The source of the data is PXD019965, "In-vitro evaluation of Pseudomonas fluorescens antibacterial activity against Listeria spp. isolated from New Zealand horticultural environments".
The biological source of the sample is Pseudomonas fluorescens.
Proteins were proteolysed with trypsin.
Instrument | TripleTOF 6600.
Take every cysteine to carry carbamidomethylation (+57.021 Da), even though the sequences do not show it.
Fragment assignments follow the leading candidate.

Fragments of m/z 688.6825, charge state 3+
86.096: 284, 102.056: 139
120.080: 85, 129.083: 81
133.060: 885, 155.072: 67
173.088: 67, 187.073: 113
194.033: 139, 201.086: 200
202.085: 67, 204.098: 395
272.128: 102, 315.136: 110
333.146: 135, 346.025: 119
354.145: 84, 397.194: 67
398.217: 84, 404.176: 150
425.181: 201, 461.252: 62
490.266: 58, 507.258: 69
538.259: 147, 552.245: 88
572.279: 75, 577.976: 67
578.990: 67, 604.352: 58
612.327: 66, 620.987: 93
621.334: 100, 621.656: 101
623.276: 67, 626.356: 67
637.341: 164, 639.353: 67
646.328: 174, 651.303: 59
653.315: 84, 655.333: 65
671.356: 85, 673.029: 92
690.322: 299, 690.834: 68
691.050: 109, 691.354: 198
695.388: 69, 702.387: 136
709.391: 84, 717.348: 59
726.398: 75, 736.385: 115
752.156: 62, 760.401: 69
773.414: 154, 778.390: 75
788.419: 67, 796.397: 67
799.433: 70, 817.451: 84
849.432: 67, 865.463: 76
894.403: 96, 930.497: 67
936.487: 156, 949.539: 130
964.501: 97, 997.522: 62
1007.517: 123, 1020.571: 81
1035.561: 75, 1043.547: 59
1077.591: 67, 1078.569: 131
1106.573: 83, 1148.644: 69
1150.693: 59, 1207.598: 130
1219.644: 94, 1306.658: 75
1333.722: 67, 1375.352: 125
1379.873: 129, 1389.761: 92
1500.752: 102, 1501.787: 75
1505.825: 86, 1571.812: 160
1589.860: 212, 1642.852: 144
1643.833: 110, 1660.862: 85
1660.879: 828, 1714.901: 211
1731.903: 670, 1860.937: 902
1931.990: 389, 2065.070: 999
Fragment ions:
mz,ion
133.060,y1
204.098,y2
333.146,y3
404.176,y4
1389.761,b13
695.388,b13²⁺
1589.860,b15
1660.862,b16
1731.903,b17
1860.937,b18
1931.990,b19
187.073,y2-NH3
315.136,y3-H2O
653.315,y13-H2O²⁺
354.145,b3-NH3
425.181,b4-NH3
538.259,b5-NH3
637.341,b6-NH3
949.539,b9-H2O
1020.571,b10-H2O
1500.752,b14-H2O
1501.787,b14-NH3
1571.812,b15-H2O
1642.852,b16-H2O
1643.833,b16-NH3
1714.901,b17-NH3
201.086,int(EA)
86.096,imm L/I
102.056,imm E
Peptide matches:
1) QQNALVSLIAHDVEAAAEAN, 90%
Molecular formula: C87H142N26O32; Theoretical neutral mass: 2063.0283 Da; Error: -1.3 ppm; Explained intensity: 45%; Bonds covered: 6 of 19; Neutral mass: 2063.026 Da